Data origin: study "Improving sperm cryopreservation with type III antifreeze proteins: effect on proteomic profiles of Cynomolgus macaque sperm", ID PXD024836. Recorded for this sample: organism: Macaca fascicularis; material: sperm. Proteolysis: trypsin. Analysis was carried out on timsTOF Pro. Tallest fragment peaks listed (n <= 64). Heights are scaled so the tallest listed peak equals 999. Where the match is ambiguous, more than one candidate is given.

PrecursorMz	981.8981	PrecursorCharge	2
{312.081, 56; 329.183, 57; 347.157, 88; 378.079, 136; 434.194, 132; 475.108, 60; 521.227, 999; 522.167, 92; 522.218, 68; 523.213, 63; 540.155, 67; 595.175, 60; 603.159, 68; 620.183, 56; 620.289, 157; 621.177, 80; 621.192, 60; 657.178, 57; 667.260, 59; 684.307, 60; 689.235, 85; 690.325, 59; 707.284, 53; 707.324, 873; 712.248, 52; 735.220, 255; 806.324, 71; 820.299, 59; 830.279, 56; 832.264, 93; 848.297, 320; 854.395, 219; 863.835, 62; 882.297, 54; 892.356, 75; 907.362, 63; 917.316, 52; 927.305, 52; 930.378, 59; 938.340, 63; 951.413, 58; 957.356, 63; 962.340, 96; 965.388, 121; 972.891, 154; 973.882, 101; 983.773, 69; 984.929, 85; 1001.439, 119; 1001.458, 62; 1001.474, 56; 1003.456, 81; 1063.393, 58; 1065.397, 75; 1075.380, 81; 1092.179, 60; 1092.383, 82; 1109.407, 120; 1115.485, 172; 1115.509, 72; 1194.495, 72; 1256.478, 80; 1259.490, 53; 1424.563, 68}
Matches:
  DDM[Oxidation]DQNLNFFSVSSDGR, 99%
Monoisotopic mass: 1961.8061 Da
Bond coverage: 10 of 16
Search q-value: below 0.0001
Labelled peaks:
{312.081, 56 ?; 329.183, 57 ?; 347.157, 88 y3; 378.079, 136 ?; 434.194, 132 y4; 475.108, 60 b4-H2O; 521.227, 999 y5; 522.167, 92 ?; 522.218, 68 ?; 523.213, 63 ?; 540.155, 67 ?; 595.175, 60 ?; 603.159, 68 b5-H2O; 620.183, 56 ?; 620.289, 157 y6; 621.177, 80 b5; 621.192, 60 ?; 657.178, 57 ?; 667.260, 59 ?; 684.307, 60 ?; 689.235, 85 ?; 690.325, 59 ?; 707.284, 53 ?; 707.324, 873 y7; 712.248, 52 ?; 735.220, 255 b6; 806.324, 71 ?; 820.299, 59 ?; 830.279, 56 b7-H2O; 832.264, 93 ?; 848.297, 320 b7; 854.395, 219 y8; 863.835, 62 ?; 882.297, 54 ?; 892.356, 75 ?; 907.362, 63 ?; 917.316, 52 ?; 927.305, 52 ?; 930.378, 59 ?; 938.340, 63 ?; 951.413, 58 ?; 957.356, 63 ?; 962.340, 96 b8; 965.388, 121 ?; 972.891, 154 prec-H2O²⁺; 973.882, 101 ?; 983.773, 69 ?; 984.929, 85 ?; 1001.439, 119 ?; 1001.458, 62 ?; 1001.474, 56 y9; 1003.456, 81 ?; 1063.393, 58 ?; 1065.397, 75 ?; 1075.380, 81 ?; 1092.179, 60 ?; 1092.383, 82 b9-NH3; 1109.407, 120 b9; 1115.485, 172 ?; 1115.509, 72 y10; 1194.495, 72 ?; 1256.478, 80 b10; 1259.490, 53 ?; 1424.563, 68 b12-H2O}